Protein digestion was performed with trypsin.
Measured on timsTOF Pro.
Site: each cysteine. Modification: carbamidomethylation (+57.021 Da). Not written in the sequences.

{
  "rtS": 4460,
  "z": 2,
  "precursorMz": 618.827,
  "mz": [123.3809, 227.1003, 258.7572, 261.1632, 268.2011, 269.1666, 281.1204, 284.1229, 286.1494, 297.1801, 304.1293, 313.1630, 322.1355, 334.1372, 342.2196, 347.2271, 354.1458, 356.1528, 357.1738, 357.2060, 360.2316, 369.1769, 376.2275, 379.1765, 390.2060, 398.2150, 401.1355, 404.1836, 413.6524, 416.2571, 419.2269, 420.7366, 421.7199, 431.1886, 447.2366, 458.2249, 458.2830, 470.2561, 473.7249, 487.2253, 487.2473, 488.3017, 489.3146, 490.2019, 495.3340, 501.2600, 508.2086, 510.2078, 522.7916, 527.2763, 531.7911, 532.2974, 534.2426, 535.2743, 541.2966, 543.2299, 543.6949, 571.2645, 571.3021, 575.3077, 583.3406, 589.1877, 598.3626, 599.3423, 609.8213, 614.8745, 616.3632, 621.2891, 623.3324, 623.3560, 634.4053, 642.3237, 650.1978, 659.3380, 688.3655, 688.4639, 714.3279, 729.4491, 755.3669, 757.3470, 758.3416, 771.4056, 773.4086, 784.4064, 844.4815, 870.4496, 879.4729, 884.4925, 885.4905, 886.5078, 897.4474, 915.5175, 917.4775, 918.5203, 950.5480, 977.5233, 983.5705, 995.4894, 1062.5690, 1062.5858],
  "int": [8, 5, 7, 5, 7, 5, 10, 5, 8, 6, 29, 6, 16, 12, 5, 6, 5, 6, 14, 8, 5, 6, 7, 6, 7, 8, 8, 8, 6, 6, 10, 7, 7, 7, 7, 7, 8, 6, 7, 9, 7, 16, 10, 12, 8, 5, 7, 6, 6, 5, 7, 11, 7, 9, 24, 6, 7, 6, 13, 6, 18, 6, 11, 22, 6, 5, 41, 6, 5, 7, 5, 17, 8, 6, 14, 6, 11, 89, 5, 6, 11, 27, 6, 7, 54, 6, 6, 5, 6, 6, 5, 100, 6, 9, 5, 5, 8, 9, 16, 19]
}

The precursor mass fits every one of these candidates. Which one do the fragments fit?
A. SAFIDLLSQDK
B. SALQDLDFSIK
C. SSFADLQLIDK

SSFADLQLIDK, listed as C.

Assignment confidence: 0.99
What each peak is: 304.1293 = b3-H2O+, 322.1355 = b3+, 334.1372 = internal-FAD, 357.1738 = internal-DLQ, 488.3017 = y4+, 490.2019 = b5-H2O+, 508.2086 = b5+, 522.7916 = y9-H2O++, 531.7911 = y9++, 575.3077 = y10++, 598.3626 = y5-H2O+, 599.3423 = y5-NH3+, 609.8213 = precursor-H2O++, 616.3632 = y5+, 621.2891 = b6+, 729.4491 = y6+, 844.4815 = y7+, 915.5175 = y8+, 1062.5858 = y9+